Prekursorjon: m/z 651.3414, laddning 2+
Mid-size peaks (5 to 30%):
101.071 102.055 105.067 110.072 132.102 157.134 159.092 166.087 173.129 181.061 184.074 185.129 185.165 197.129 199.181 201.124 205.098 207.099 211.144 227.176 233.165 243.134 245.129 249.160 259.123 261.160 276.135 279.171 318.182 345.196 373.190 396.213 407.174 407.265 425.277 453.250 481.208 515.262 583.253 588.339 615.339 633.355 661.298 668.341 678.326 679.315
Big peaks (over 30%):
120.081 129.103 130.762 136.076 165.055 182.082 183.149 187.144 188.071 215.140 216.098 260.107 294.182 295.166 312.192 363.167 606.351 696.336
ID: SQFIGYPITLY - likely or SQFLGYPITLY - unlikely
Marked peaks, assuming the first: 136.076 is immonium Y, 216.098 is b2, 120.081 is immonium F, 606.351 is y5, 182.082 is y1, 363.167 is b3, 696.336 is b6, 312.192 is int(PIT), 294.182 is int(PIT-H2O), 295.166 is y2, 425.277 is int(PITL), 678.326 is b6-H2O, 515.262 is b5-H2O, 101.071 is immonium Q, 668.341 is a6, 318.182 is int(FIG), 679.315 is b6-NH3, 396.213 is y3, 588.339 is y5-H2O

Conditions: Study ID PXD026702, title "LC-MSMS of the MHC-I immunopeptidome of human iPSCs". This one is from Homo sapiens. These peptides were analyzed without prior protease digestion. Recorded on Q Exactive HF.